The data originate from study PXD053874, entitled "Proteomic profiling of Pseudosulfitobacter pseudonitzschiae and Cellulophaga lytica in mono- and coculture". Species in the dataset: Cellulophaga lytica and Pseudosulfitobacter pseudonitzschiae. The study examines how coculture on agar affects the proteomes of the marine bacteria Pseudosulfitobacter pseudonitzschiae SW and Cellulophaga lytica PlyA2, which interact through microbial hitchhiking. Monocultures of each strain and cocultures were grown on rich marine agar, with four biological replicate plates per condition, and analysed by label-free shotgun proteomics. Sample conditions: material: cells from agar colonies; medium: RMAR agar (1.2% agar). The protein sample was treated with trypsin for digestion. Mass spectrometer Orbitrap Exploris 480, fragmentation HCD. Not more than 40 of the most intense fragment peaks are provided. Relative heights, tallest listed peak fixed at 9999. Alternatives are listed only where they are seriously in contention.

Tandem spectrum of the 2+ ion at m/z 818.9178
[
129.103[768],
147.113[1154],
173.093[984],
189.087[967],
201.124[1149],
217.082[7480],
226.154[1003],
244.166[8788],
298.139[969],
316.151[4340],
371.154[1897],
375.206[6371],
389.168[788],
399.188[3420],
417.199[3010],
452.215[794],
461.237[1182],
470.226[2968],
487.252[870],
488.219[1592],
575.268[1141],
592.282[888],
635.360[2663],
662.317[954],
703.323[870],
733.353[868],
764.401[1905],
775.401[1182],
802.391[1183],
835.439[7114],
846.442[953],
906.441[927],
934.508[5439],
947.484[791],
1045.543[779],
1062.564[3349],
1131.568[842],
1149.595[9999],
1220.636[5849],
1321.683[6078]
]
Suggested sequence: TDVTASQVAEFIMPK
Probability correct: 0.99
PTMs: none; Chemical formula: C72H117N17O24S; Monoisotopic mass: 1635.8178 Da; Error: +2.0 ppm; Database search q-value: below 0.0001; From protein: Beta sliding clamp (Celly_3202, F0REK4); Protein's organism: Cellulophaga lytica
What each peak is:
mz,ion
129.103,y1-H2O
147.113,y1
173.093,internal-TA
189.087,a2
201.124,internal-VT
217.082,b2
226.154,y2-H2O
244.166,y2
298.139,b3-H2O
316.151,b3
375.206,y3
399.188,b4-H2O
417.199,b4
461.237,internal-AEFI
470.226,b5-H2O
575.268,b6
635.360,y5
703.323,b7
764.401,y6
802.391,b8
835.439,y7
934.508,y8
1045.543,y9-NH3
1062.564,y9
1149.595,y10
1220.636,y11
1321.683,y12